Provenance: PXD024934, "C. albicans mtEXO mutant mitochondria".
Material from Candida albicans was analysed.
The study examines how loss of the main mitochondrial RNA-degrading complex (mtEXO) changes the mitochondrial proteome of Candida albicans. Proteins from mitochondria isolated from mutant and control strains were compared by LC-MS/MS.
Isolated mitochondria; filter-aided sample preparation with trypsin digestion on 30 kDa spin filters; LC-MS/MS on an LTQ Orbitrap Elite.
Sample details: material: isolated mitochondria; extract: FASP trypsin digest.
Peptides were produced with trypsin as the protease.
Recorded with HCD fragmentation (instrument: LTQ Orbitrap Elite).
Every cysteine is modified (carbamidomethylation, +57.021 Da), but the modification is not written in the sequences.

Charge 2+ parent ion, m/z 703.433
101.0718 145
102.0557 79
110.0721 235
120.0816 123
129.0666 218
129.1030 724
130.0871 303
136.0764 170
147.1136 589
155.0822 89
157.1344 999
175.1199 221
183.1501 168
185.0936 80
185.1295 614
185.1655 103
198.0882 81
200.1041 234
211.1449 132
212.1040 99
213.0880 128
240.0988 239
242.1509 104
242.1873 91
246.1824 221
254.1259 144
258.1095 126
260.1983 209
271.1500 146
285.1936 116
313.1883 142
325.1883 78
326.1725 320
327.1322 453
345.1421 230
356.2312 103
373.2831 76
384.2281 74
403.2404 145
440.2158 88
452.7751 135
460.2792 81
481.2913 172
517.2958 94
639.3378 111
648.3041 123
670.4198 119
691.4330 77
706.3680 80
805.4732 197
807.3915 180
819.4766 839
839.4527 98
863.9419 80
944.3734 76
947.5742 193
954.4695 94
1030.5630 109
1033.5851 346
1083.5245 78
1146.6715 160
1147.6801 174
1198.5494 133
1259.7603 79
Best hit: NRPIPINVELLK - 99%
Chemical formula: C64H112N18O17 | Calculated mass: 1404.8453 Da | Explained intensity: 32% | Bonds covered: 8 of 11 | Source protein: Small ribosomal subunit protein uS10m (RSM10, Q5ADT9) | Position in protein: 61-72 | Order not shown by the fragments: N1-R2, P3-I4, P5-I6
Peak assignments: 102.0557 is imm E; 129.1030 is y1-H2O; 130.0871 is y1-NH3; 147.1136 is y1; 242.1873 is y2-H2O; 254.1259 is b2-NH3; 260.1983 is y2; 271.1500 is b2; 325.1883 is int PIN; 373.2831 is y3; 403.2404 is b7++; 452.7751 is b8++; 481.2913 is b4; 517.2958 is b9++; 691.4330 is b6; 805.4732 is b7; 1033.5851 is b9; 1146.6715 is b10; 1147.6801 is b10 isotope; 1259.7603 is b11